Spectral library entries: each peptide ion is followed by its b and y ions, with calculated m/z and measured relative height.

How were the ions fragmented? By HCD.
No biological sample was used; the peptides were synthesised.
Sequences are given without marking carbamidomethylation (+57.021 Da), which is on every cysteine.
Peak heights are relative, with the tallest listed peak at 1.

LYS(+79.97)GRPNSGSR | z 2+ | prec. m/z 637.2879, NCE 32
175.119 [0.27] "y1"
277.155 [0.04] "b2"
319.172 [0.06] "y3"
387.204 [0.04] "y7^2"
406.204 [0.05] "y4"
415.715 [0.87] "y8^2"
499.214 [0.11] "y9^2"
617.300 [1.00] "y6"
657.276 [0.12] "b5"

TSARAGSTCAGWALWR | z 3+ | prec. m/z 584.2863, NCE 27
175.119 [0.22] "y1"
189.087 [0.09] "b2"
361.198 [0.22] "y2"
366.203 [0.09] "y5^2"
394.714 [0.02] "y6^2"
416.225 [0.04] "b4"
430.232 [0.02] "y7^2"
446.701 [0.08] "b9^2"
474.282 [0.42] "y3"
482.219 [0.07] "b10^2"
487.262 [0.03] "b5"
510.248 [0.05] "y8^2"
510.730 [0.08] "b11^2"
544.284 [0.08] "b6"
545.319 [0.98] "y4"
603.770 [0.11] "b12^2"
631.316 [0.11] "b7"
639.288 [0.08] "b13^2"
731.399 [0.41] "y5"
732.363 [0.22] "b8"
781.886 [0.20] "y14^2"
788.420 [1.00] "y6"
859.457 [0.46] "y7"
892.394 [0.14] "b9"
963.431 [0.14] "b10"
1019.488 [0.08] "y8"
1020.453 [0.42] "b11"
1120.536 [0.01] "y9"
1206.532 [0.02] "b12"

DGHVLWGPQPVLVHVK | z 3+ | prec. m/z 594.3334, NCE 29
147.113 [0.04] "y1"
246.181 [0.02] "y2"
310.115 [0.09] "b3"
383.188 [0.06] "b7^2"
383.240 [0.11] "y3"
396.261 [0.34] "y7^2"
409.183 [0.15] "b4"
431.714 [0.12] "b8^2"
482.309 [0.06] "y4"
495.743 [0.07] "b9^2"
508.816 [0.06] "y9^2"
522.267 [0.24] "b5"
537.327 [0.03] "y10^2"
544.270 [0.02] "b10^2"
595.393 [0.16] "y5"
630.367 [0.02] "y11^2"
650.346 [0.01] "b12^2"
694.461 [0.08] "y6"
708.346 [0.24] "b6"
765.368 [0.70] "b7"
791.514 [1.00] "y7"
862.421 [0.04] "b8"
919.572 [0.02] "y8"
990.479 [0.10] "b9"

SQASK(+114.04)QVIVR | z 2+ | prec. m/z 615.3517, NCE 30
175.119 [0.24] "y1"
216.098 [0.71] "b2"
274.187 [0.21] "y2"
287.135 [0.22] "b3"
374.167 [0.04] "b4"
387.271 [0.27] "y3"
428.772 [0.07] "y6^2"
472.288 [0.12] "y7^2"
486.340 [0.17] "y4"
507.806 [0.31] "y8^2"
571.836 [0.03] "y9^2"
614.398 [0.34] "y5"
616.305 [0.04] "b5"
744.363 [0.03] "b6"
843.432 [0.06] "b7"
856.536 [0.21] "y6"
943.568 [0.64] "y7"
956.516 [0.05] "b8"
1014.605 [1.00] "y8"
1055.584 [0.05] "b9"

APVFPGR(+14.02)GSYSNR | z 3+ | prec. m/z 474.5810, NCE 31
169.097 [0.11] "b2"
175.119 [0.01] "y1"
268.166 [0.04] "b3"
455.728 [0.02] "y8^2"
504.254 [0.63] "y9^2"
577.789 [1.00] "y10^2"
627.323 [0.85] "y11^2"
675.849 [0.19] "y12^2"

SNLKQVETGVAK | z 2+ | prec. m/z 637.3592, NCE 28
147.113 [0.25] "y1"
202.082 [0.88] "b2"
218.150 [0.49] "y2"
315.166 [0.34] "b3"
317.218 [0.07] "y3"
374.240 [0.13] "y4"
443.261 [0.07] "b4"
475.287 [0.27] "y5"
479.254 [0.02] "b9^2"
480.280 [0.34] "y9^2"
528.788 [0.02] "b10^2"
536.822 [0.34] "y10^2"
571.320 [0.22] "b5"
593.843 [0.10] "y11^2"
604.330 [0.27] "y6"
670.388 [0.13] "b6"
703.398 [0.52] "y7"
799.431 [0.11] "b7"
831.457 [1.00] "y8"
900.479 [0.01] "b8"
957.500 [0.21] "b9"
959.552 [0.56] "y9"
1056.568 [0.13] "b10"
1072.636 [0.13] "y10"
1127.605 [0.11] "b11"

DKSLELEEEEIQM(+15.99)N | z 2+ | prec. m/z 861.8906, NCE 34
133.061 [0.34] "y1"
244.129 [0.15] "b2"
280.096 [1.00] "y2"
331.161 [0.10] "b3"
408.155 [0.27] "y3"
408.211 [0.02] "b7^2"
444.245 [0.10] "b4"
521.239 [0.06] "y4"
537.253 [0.06] "b9^2"
573.288 [0.16] "b5"
601.775 [0.02] "b10^2"
686.372 [0.14] "b6"
815.415 [0.10] "b7"
944.457 [0.08] "b8"
1073.500 [0.08] "b9"
1202.542 [0.18] "b10"
1315.626 [0.04] "b11"

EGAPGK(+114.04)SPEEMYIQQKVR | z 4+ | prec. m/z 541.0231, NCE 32
175.119 [0.26] "y1"
187.071 [0.45] "b2"
258.108 [0.15] "b3"
274.187 [0.18] "y2"
329.703 [0.08] "y5^2"
386.245 [0.23] "y6^2"
402.282 [0.21] "y3"
467.777 [0.41] "y7^2"
474.247 [0.43] "y11^3"
503.257 [0.08] "y12^3"
530.341 [0.40] "y4"
533.297 [0.40] "y8^2"
583.970 [0.06] "y13^3"
597.819 [0.55] "y9^2"
602.977 [0.06] "y14^3"
635.328 [0.75] "y15^3"
654.321 [0.13] "b6"
658.399 [1.00] "y5"
662.340 [0.33] "y10^2"
710.866 [0.88] "y11^2"
754.382 [0.39] "y12^2"
771.484 [0.67] "y6"
875.451 [0.07] "y13^2"
903.962 [0.07] "y14^2"
934.547 [0.51] "y7"
1065.587 [0.23] "y8"
1194.630 [0.14] "y9"
1323.673 [0.07] "y10"

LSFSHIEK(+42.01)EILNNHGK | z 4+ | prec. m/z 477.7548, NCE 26
147.113 [0.03] "y1"
201.123 [0.12] "b2"
204.134 [0.04] "y2"
341.193 [0.04] "y3"
341.685 [0.07] "y6^2"
398.227 [0.08] "y7^2"
455.236 [0.06] "y4"
462.749 [0.02] "y8^2"
491.932 [0.09] "y12^3"
492.761 [0.02] "b8^2"
520.943 [0.15] "y13^3"
547.801 [0.04] "y9^2"
557.282 [0.05] "b9^2"
569.279 [0.31] "y5"
569.965 [0.47] "y14^3"
572.283 [0.04] "b5"
598.976 [1.00] "y15^3"
612.323 [0.04] "y10^2"
668.865 [0.07] "y11^2"
682.363 [0.36] "y6"
737.394 [0.10] "y12^2"
780.910 [0.15] "y13^2"
784.409 [0.02] "b13^2"
795.447 [0.10] "y7"
924.490 [0.05] "y8"
1113.557 [0.06] "b9"

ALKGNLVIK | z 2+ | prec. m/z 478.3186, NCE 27
147.113 [0.26] "y1"
185.128 [0.15] "b2"
260.197 [0.22] "y2"
313.223 [0.01] "b3"
348.724 [0.03] "b7^2"
359.265 [0.03] "y3"
370.245 [0.01] "b4"
386.258 [1.00] "y7^2"
442.800 [0.30] "y8^2"
472.349 [0.02] "y4"
484.288 [0.01] "b5"
586.392 [0.03] "y5"
597.372 [0.12] "b6"
643.414 [0.72] "y6"
696.440 [0.18] "b7"
771.509 [0.61] "y7"
809.524 [0.10] "b8"
884.593 [0.01] "y8"

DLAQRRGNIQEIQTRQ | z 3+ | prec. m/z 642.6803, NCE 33
147.076 [0.33] "y1"
229.118 [0.39] "b2"
300.155 [0.06] "b3"
303.178 [0.11] "y2"
370.712 [0.17] "b6^2"
399.222 [0.06] "b7^2"
404.225 [0.22] "y3"
456.244 [0.11] "b8^2"
512.786 [0.11] "b9^2"
532.284 [0.44] "y4"
576.815 [0.22] "b10^2"
584.315 [0.11] "b5"
641.337 [1.00] "b11^2"
645.368 [0.61] "y5"
671.863 [0.17] "y11^2"
697.879 [0.33] "b12^2"
761.908 [0.39] "b13^2"
774.410 [0.50] "y6"
797.438 [0.06] "b7"
812.432 [0.22] "b14^2"
902.469 [0.33] "y7"

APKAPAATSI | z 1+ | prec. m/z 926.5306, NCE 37
132.102 [0.02] "y1"
169.097 [0.86] "b2"
219.134 [0.23] "y2"
297.192 [0.54] "b3"
320.182 [0.08] "y3"
368.229 [1.00] "b4"
391.219 [0.04] "y4"
465.282 [0.11] "b5"
536.319 [0.19] "b6"
559.309 [0.44] "y6"
607.356 [0.12] "b7"
630.346 [0.07] "y7"
708.404 [0.05] "b8"
758.441 [0.03] "y8"
855.493 [0.05] "y9"

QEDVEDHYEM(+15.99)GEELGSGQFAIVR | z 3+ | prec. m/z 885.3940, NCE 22
175.119 [0.12] "y1"
258.108 [0.05] "b2"
274.187 [0.15] "y2"
387.271 [0.12] "y3"
458.309 [0.12] "y4"
524.301 [0.10] "y10^2"
605.377 [0.12] "y5"
733.436 [0.12] "y6"
739.772 [0.18] "b12^2"
790.457 [0.35] "y7"
804.294 [0.45] "b13^2"
853.332 [0.08] "b7"
860.836 [0.32] "b14^2"
877.489 [0.38] "y8"
889.346 [0.20] "b15^2"
932.863 [0.10] "b16^2"
934.510 [1.00] "y9"
1025.403 [0.05] "b18^2"
1047.595 [0.20] "y10"
1134.455 [0.05] "b20^2"
1176.637 [0.10] "y11"
1199.037 [0.05] "y21^2"